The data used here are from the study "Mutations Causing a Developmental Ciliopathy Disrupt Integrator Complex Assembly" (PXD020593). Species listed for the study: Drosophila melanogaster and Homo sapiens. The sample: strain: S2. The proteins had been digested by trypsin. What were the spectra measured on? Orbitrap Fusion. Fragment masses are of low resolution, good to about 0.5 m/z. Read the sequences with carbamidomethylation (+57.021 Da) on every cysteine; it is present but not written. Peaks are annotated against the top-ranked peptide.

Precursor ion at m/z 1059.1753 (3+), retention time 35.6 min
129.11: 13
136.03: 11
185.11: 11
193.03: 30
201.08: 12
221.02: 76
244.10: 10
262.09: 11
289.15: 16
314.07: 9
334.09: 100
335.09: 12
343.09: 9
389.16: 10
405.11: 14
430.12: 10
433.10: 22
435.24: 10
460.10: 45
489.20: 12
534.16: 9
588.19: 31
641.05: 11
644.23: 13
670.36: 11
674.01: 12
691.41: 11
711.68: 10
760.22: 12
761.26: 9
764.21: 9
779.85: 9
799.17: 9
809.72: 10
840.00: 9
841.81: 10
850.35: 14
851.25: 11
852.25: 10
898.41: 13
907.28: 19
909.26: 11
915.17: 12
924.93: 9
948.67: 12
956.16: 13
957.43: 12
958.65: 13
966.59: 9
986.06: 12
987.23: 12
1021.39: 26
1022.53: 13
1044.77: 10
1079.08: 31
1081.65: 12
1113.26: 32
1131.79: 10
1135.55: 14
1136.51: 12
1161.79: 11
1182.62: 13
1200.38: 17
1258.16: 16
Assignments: 460.10 [y4] | 588.19 [y5 +K] | 760.22 [y7 +GD] | 850.35 [y14²⁺] | 957.43 [y16²⁺ +TL] | 1079.08 [y18²⁺ +DQ] | 1135.55 [y19²⁺ +L] | 221.02 [b2 +GY] | 334.09 [b3 +L] | 433.10 [b4 +V] | 534.16 [b5 +T] | 644.23 [b6-H2O] | 193.03 [a2] | 405.11 [a4] | 907.28 [y8 or y15²⁺] | 1021.39 [y17²⁺ or y9-NH3] | 136.03 [imm(Y)]
Likeliest peptide: GYLVTQDELDQTLEQFKEMFGDKPSEK (firm)
Monoisotopic mass: 3174.5067 Da | Precursor mass error: -0.8 ppm | Share of listed intensity explained: 46% | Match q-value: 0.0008 | Order not fixed by the main ion series: G1-Y2, Q6-E8, D10-Q11, T12-L13, E14-F20, G21-D22, P24-K27